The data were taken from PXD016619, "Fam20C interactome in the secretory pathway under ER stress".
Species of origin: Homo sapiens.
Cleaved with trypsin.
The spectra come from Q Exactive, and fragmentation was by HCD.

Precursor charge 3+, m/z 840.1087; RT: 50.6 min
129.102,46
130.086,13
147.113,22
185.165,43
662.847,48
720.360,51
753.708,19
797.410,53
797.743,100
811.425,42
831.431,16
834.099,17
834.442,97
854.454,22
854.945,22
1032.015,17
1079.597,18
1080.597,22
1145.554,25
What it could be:
- IVSRPEELREDDVGTGAGLLEIK, carrying a sodium ion in place of a proton (+21.982 Da) at an undetermined site (0.40)
Precursor neutral mass: 2517.304 Da
Marked peaks: 129.10 -> y1-H2O, 130.09 -> y1-NH3, 147.11 -> y1, 185.17 -> a2, 662.85 -> b11++, 720.36 -> b12++, 811.43 -> b7, 834.10 -> precursor-H2O+++, 834.44 -> precursor-NH3+++, 854.45 -> y16++, 1032.02 -> y19++, 1079.60 -> y11, 1080.60 -> b9